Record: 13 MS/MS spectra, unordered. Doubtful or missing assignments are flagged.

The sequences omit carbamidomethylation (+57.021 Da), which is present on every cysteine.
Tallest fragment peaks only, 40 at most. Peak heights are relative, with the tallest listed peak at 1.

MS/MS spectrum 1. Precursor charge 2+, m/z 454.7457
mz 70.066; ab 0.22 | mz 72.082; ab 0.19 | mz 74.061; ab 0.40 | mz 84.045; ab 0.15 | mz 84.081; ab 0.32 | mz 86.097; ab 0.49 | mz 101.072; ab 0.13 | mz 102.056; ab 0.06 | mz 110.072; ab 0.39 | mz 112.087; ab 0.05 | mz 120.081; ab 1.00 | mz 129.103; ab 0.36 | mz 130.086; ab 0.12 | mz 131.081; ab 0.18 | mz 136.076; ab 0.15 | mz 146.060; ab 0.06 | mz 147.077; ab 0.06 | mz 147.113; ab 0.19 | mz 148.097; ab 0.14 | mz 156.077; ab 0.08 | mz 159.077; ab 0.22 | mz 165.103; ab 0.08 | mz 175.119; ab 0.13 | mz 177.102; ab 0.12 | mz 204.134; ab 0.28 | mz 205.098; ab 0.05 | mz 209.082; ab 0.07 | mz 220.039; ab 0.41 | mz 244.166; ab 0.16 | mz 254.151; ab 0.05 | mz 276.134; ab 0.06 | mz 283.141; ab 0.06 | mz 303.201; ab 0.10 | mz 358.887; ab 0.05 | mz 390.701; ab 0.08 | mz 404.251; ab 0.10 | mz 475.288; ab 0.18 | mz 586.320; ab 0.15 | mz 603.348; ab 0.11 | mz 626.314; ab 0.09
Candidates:
1) TGFQATVGK - 0.99
Bonds covered: 7 of 8 | Species: Saccharomyces cerevisiae | Precursor neutral mass: 907.477 Da
Marked peaks:
y1 +K	147.113
y2 +G	204.134
y3 +V	303.201
y4 +T	404.251
y5 +A	475.288
y6 +Q	603.348
b2 +TG	159.077
y1-H2O	129.103
y1-NH3	130.086
y6-NH3	586.320
a1	74.061
a2	131.081
internal-GF-CO	177.102
internal-GF	205.098
internal-FQ	276.134
immonium V	72.082
immonium Q-NH3	84.045
immonium K-NH3	84.081
immonium Q	101.072
immonium F	120.081

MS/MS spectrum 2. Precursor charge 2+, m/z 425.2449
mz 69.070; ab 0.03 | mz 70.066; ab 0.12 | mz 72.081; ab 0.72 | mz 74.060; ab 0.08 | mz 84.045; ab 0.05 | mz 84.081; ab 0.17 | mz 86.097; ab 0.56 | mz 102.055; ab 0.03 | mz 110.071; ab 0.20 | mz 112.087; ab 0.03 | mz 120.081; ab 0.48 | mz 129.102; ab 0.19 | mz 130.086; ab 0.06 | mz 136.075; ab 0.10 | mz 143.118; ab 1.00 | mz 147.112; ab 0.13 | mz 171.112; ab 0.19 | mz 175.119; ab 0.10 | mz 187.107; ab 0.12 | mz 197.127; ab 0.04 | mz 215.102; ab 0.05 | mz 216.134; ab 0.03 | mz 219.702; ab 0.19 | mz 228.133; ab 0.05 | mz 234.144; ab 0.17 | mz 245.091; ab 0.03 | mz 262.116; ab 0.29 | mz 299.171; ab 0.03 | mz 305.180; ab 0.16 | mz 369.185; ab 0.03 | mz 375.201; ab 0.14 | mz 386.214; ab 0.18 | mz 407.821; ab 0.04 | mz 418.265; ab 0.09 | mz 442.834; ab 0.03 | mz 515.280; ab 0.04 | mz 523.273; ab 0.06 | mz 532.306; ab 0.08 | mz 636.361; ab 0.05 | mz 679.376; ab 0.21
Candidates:
1) AVFNLASK - 0.99
Bonds covered: 6 of 7 | Species: Saccharomyces cerevisiae | Precursor neutral mass: 848.475 Da
Marked peaks:
y1 +K	147.112
y2 +S	234.144
y3 +A	305.180
y4 +L	418.265
y5 +N	532.306
y6 +F	679.376
b2 +AV	171.112
y1-H2O	129.102
y1-NH3	130.086
y2-H2O	216.134
y5-NH3	515.280
a2	143.118
internal-NL	228.133
internal-FN	262.116
internal-NLA	299.171
internal-FNL	375.201
immonium V	72.081
immonium K-NH3	84.081
immonium L/I	86.097
immonium F	120.081

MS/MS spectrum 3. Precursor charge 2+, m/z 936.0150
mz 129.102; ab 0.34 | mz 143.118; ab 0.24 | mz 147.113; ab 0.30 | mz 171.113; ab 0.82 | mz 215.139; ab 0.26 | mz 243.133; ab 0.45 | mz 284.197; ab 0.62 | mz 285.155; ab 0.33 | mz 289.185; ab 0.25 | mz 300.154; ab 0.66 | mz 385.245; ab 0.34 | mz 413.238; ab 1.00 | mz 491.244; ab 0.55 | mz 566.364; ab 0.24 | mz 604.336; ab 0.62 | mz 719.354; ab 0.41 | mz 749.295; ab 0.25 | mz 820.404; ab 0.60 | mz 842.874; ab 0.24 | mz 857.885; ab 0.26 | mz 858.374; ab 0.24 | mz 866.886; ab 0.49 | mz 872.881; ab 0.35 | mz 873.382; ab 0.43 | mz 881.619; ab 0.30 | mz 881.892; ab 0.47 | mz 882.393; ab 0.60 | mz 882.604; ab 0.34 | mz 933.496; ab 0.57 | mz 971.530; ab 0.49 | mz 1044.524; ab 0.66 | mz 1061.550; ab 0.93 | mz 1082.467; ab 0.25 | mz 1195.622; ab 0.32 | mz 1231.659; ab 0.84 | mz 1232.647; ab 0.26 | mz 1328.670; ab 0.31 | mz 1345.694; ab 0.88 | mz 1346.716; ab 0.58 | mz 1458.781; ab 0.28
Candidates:
1) LGLEINGIQLTDLSDAAK - 0.90
Bonds covered: 13 of 17 | Species: Saccharomyces cerevisiae | Precursor neutral mass: 1870.015 Da
Marked peaks:
y1 +K	147.113
y3 +AA	289.185
y5 +SD	491.244
y6 +L	604.336
y7 +D	719.354
y8 +T	820.404
y9 +L	933.496
y10 +Q	1061.550
y12 +GI	1231.659
y13 +N	1345.694
y14 +I	1458.781
b2 +LG	171.113
b3 +L	284.197
b4 +E	413.238
y1-H2O	129.102
y10-NH3	1044.524
y13-NH3	1328.670
a2	143.118
a4	385.245
internal-LT	215.139
internal-LE	243.133
internal-ING	285.155
internal-GLE	300.154

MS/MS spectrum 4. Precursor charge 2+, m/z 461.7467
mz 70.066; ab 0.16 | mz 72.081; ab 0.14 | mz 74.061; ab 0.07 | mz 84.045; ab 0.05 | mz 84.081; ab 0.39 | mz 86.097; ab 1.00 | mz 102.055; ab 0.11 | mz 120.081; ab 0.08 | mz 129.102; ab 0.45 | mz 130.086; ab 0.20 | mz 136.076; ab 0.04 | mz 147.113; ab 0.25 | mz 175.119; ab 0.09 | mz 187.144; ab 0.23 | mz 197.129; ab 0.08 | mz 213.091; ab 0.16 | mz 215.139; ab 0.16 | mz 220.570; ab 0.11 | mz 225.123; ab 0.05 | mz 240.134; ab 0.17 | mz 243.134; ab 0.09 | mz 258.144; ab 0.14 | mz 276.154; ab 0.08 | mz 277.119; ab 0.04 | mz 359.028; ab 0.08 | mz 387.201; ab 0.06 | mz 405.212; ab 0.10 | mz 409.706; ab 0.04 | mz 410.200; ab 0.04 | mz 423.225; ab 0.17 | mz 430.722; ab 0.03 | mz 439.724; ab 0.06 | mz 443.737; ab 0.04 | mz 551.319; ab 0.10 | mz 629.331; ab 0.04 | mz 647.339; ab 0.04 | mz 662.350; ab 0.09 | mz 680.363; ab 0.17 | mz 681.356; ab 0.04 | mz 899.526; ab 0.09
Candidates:
1) LEEFKEK - 0.90
2) LEEKFEK - 0.05
The order of two neighbouring residues is in doubt.
Bonds covered: 4 of 6 | Species: Saccharomyces cerevisiae | Precursor neutral mass: 921.479 Da
Marked peaks (best match):
y1 +K	147.113
y2 +E	276.154
y4 +FK	551.319
y5 +E	680.363
b2 +LE	243.134
b5 +EFK	647.339
y1-H2O	129.102
y1-NH3	130.086
y2-H2O	258.144
y5-H2O	662.350
b2-H2O	225.123
b5-H2O	629.331
a2	215.139
internal-EF	277.119
internal-EFK-H2O	387.201
internal-EFK	405.212
immonium E-H2O	84.045
immonium K-NH3	84.081
immonium L/I	86.097
immonium E	102.055
immonium F	120.081

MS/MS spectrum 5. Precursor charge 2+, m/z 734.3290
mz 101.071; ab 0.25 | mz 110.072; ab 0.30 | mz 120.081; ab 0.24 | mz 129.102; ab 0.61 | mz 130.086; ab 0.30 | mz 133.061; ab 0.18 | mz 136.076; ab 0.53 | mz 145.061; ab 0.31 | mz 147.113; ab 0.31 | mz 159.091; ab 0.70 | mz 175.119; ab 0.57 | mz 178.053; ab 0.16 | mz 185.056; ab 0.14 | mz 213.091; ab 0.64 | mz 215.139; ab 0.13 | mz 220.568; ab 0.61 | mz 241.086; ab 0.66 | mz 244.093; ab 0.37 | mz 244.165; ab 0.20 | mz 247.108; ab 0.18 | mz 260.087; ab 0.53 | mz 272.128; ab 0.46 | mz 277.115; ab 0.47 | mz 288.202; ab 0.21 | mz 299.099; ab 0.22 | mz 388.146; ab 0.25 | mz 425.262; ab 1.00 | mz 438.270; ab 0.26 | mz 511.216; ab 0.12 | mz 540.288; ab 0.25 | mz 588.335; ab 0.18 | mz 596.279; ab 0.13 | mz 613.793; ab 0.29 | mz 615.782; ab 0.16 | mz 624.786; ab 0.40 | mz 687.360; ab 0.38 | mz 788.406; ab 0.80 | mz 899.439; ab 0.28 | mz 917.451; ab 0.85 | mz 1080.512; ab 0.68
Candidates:
1) SGDQYETFDHLR - 0.99
Bonds covered: 10 of 11 | Species: Saccharomyces cerevisiae | Precursor neutral mass: 1466.643 Da
Marked peaks:
y1 +R	175.119
y2 +L	288.202
y3 +H	425.262
y4 +D	540.288
y5 +F	687.360
y6 +T	788.406
y7 +E	917.451
y8 +Y	1080.512
b2 +SG	145.061
b3 +D	260.087
b4 +Q	388.146
y7-H2O	899.439
y9-NH3^2+	596.279
internal-DQ	244.093
immonium Q	101.071
immonium H	110.072
immonium F	120.081
immonium Y	136.076

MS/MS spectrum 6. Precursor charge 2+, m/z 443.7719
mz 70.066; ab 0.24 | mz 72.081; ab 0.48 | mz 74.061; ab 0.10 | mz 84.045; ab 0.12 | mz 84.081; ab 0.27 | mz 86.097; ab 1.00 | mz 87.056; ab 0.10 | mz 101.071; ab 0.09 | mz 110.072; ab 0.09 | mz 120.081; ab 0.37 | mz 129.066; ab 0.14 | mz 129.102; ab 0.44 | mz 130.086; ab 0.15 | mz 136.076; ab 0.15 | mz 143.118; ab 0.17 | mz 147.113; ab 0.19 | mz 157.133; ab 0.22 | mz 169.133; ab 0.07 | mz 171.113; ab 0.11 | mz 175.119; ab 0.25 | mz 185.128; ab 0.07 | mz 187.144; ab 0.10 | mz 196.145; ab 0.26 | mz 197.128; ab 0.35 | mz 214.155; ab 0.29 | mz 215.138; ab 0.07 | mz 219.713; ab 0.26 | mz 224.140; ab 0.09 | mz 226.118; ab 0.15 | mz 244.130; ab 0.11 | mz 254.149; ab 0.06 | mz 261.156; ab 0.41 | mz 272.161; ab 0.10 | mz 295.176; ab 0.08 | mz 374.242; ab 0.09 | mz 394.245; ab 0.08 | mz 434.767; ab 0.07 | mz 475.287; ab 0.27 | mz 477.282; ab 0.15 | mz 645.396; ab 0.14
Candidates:
1) QIAVTINK - 0.99
Bonds covered: 5 of 7 | Species: Saccharomyces cerevisiae | Precursor neutral mass: 885.529 Da
Marked peaks:
y1 +K	147.113
y2 +N	261.156
y3 +I	374.242
y4 +T	475.287
y6 +AV	645.396
y1-H2O	129.102
y1-NH3	130.086
y2-NH3	244.130
b2-H2O	224.140
b3-H2O	295.176
b4-H2O	394.245
a1	101.071
a2	214.155
prec-H2O^2+	434.767
internal-AV-CO	143.118
internal-IA-CO	157.133
internal-AV	171.113
internal-IA	185.128
internal-TI-CO	187.144
internal-TI-H2O	197.128
internal-TI	215.138
internal-AVT-H2O	254.149
internal-AVT	272.161
immonium V	72.081
immonium T	74.061
immonium Q-NH3	84.045
immonium K-NH3	84.081
immonium L/I	86.097
immonium N	87.056

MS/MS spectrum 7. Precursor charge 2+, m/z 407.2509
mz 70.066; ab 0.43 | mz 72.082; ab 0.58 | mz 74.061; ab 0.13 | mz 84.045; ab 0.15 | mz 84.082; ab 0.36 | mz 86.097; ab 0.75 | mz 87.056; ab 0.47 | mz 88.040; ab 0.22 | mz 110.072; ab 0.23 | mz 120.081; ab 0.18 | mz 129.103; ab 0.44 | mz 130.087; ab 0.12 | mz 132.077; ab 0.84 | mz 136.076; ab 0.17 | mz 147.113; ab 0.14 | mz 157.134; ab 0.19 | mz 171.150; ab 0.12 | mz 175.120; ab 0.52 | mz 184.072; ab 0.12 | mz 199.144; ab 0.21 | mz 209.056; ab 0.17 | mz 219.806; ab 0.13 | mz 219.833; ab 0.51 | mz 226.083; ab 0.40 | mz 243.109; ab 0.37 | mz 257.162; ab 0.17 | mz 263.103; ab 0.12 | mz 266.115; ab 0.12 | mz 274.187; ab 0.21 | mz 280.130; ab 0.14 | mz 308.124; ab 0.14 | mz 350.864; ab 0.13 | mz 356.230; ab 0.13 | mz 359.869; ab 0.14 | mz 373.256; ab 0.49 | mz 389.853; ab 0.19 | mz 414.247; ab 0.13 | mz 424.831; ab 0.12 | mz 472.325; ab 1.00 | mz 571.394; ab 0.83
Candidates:
1) NQVVVVR - 0.99
Bonds covered: 5 of 6 | Species: Saccharomyces cerevisiae | Precursor neutral mass: 812.487 Da
Marked peaks:
y1 +R	175.120
y2 +V	274.187
y3 +V	373.256
y4 +V	472.325
y5 +V	571.394
b2 +NQ	243.109
y2-NH3	257.162
y3-NH3	356.230
b2-NH3	226.083
a1	87.056
internal-VV-CO	171.150
internal-VV	199.144
immonium V	72.082
immonium Q-NH3	84.045

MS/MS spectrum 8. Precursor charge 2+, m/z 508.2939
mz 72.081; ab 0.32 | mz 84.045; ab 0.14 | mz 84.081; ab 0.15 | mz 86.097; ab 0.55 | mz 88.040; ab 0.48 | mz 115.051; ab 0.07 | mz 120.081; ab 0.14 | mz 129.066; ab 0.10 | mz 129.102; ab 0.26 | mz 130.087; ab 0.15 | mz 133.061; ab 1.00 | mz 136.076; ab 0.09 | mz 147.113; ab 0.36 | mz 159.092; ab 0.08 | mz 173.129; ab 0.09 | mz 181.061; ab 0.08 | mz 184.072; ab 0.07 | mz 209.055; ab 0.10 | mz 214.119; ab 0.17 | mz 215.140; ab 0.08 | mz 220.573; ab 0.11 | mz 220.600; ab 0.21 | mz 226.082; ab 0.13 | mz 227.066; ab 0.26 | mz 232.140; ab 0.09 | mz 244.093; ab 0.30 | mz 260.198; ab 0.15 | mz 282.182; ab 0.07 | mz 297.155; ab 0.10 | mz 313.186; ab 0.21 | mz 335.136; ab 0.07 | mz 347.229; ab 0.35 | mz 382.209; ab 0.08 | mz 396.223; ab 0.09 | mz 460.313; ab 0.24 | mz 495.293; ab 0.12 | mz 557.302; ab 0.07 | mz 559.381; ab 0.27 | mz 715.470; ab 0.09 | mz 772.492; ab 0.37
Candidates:
1) DQGGVVISIK - 0.99
Bonds covered: 7 of 9 | Species: Saccharomyces cerevisiae | Precursor neutral mass: 1014.573 Da
Marked peaks:
y1 +K	147.113
y2 +I	260.198
y3 +S	347.229
y4 +I	460.313
y5 +V	559.381
y7 +GV	715.470
y8 +G	772.492
b2 +DQ	244.093
y1-H2O	129.102
y1-NH3	130.087
b2-H2O	226.082
b2-NH3	227.066
a1	88.040
internal-GG	115.051
internal-GGV	214.119
internal-GGVV	313.186
immonium V	72.081
immonium Q-NH3	84.045
immonium K-NH3	84.081
immonium L/I	86.097

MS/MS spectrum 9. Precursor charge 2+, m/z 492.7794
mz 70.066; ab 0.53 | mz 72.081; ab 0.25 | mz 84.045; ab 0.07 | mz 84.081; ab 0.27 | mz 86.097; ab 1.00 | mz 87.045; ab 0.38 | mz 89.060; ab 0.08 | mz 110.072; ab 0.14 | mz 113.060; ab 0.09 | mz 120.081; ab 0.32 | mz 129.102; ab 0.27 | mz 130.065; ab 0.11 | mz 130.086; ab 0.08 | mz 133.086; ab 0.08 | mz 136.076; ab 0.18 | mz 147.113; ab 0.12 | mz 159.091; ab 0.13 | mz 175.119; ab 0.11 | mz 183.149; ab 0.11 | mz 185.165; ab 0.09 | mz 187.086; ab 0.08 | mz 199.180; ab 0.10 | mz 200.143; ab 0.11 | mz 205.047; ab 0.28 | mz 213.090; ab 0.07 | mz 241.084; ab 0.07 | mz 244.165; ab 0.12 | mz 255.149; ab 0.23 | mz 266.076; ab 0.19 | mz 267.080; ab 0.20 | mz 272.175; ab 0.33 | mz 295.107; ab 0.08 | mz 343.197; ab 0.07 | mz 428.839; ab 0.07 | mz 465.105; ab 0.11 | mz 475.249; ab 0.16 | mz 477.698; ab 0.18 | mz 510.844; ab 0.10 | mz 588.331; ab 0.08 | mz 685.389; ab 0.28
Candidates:
1) WLPLSGSPK - 0.99
Bonds covered: 5 of 8 | Species: Saccharomyces cerevisiae | Precursor neutral mass: 983.544 Da
Marked peaks:
y1 +K	147.113
y2 +P	244.165
y5 +SGS	475.249
y6 +L	588.331
y7 +P	685.389
y7^2+	343.197
y1-H2O	129.102
y1-NH3	130.086
a2	272.175
immonium P	70.066
immonium K-NH3	84.081
immonium L/I	86.097
immonium W	159.091

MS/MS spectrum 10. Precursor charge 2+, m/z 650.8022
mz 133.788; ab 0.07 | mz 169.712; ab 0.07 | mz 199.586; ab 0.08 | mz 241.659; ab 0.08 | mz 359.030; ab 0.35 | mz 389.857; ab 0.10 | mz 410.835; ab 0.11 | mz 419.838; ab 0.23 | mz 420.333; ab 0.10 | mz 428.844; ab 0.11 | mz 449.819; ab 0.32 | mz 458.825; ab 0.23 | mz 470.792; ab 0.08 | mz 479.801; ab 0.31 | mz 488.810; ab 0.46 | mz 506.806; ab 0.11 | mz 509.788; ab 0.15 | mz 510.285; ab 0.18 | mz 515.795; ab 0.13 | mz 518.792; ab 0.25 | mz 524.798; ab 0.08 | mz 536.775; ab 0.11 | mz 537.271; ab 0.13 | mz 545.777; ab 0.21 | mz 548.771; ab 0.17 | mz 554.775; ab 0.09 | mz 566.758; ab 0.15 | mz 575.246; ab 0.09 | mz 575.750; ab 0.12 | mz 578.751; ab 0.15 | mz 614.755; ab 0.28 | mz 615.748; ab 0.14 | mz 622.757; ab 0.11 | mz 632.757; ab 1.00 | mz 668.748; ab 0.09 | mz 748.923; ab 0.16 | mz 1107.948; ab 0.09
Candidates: not identified
Precursor neutral mass: 1299.590 Da

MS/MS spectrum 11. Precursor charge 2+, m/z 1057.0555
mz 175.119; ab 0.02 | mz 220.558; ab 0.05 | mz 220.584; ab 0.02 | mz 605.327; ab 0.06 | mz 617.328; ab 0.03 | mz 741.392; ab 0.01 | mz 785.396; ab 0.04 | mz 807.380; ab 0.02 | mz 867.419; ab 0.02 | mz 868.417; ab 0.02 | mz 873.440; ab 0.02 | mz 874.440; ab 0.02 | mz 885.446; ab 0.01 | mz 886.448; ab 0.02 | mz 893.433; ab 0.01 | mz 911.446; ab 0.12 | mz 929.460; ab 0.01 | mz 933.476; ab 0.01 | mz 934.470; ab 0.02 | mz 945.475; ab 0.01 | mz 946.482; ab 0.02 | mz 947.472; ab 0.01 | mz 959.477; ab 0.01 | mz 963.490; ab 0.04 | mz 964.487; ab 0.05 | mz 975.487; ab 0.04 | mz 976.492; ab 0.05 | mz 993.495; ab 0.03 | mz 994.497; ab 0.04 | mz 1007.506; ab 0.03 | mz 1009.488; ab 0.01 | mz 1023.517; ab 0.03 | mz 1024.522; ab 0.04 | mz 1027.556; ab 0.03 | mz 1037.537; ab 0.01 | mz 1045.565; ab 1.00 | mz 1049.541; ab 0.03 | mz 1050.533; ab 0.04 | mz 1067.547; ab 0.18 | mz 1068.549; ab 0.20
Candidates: not identified
Precursor neutral mass: 2112.096 Da

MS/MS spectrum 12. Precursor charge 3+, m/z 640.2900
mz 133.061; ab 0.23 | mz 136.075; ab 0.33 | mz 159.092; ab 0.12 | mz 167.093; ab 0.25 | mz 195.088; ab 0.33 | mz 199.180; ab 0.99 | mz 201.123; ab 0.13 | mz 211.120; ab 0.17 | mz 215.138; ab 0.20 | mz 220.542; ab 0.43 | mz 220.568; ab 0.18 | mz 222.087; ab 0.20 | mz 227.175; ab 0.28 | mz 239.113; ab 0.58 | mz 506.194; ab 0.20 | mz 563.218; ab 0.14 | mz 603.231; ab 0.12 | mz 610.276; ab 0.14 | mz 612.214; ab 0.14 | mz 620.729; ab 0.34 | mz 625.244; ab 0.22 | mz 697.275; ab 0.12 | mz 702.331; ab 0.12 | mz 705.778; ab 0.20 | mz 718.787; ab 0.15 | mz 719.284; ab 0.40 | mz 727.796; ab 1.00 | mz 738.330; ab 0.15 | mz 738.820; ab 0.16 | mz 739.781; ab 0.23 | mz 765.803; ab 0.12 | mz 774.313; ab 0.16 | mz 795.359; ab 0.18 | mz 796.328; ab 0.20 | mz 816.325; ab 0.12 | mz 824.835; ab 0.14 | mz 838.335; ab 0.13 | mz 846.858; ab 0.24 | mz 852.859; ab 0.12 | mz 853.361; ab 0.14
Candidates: no reliable match
Precursor neutral mass: 1917.848 Da

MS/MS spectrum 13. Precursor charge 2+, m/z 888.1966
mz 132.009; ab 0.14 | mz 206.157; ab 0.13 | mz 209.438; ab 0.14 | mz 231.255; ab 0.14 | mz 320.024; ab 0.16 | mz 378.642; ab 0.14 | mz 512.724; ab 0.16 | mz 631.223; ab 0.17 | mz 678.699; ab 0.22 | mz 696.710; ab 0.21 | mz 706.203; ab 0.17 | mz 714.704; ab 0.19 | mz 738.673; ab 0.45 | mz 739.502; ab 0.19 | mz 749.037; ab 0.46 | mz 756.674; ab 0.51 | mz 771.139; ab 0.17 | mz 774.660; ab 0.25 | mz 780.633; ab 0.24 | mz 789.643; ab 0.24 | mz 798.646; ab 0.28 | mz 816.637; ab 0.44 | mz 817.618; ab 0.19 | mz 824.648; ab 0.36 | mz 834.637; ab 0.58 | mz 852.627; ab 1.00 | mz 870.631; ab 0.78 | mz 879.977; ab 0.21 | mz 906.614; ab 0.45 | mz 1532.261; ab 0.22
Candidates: unknown
Precursor neutral mass: 1774.379 Da

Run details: Biological source: Saccharomyces cerevisiae. Experimental condition: strain: BY4741; material: anti-HA immunoprecipitate of cell lysate; genotype: rub1 deletion expressing HA-tagged P. falciparum NEDD8; treatment: anti-HA immunoprecipitation; medium: YPD; extract: in-gel tryptic digest. The enzyme used for digestion was trypsin. Spectra were recorded on Q Exactive HF using HCD fragmentation.